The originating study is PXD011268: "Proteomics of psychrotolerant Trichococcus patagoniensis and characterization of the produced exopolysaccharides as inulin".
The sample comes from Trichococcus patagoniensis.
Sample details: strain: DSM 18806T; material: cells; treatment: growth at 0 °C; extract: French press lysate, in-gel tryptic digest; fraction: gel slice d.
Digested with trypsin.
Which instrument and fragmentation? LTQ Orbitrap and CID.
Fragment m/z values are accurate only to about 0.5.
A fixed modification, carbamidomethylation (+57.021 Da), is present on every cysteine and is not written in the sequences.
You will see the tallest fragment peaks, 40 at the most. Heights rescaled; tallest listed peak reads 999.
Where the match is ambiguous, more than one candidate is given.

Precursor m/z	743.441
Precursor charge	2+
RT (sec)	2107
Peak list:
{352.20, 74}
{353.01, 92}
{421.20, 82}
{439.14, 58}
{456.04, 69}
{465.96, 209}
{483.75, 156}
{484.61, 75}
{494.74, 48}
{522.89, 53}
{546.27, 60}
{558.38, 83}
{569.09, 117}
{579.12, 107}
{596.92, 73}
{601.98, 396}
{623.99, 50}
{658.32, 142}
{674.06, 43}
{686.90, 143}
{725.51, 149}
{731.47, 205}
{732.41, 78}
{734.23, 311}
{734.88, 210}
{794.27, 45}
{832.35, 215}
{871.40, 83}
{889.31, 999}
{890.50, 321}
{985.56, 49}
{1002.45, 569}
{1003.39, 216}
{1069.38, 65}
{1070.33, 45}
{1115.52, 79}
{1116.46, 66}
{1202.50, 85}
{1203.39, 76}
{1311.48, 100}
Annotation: 546.27: y4, 674.06: y5, 731.47: y6, 832.35: y7, 889.31: y8, 1002.45: y9, 1115.52: y10, 558.38: y10^2, 1202.50: y11, 601.98: y11^2, 658.32: y12^2, 686.90: y13^2, 1069.38: b11, 1311.48: b13, 871.40: y8-H2O, 985.56: y9-NH3, 353.01: b4-H2O, 465.96: b5-H2O, 579.12: b6-H2O, 794.27: b9-H2O, 456.04: a5, 734.23: precursor-H2O^2, 732.41: y6 M+1, 890.50: y8 M+1, 1003.39: y9 M+1, 1070.33: b11 M+1, 1116.46: y10 M+1, 1203.39: y11 M+1
Best candidate: LGISLLGTGKELER 0.99
Elemental formula: C65H116N18O21
Explained intensity: 81%
Bond coverage: 12 of 13
From protein: Small ribosomal subunit protein uS4 (rpsD, A0A2T5IR70)
Precursor neutral mass: 1484.867 Da
Stretches of unproven order: L12-E13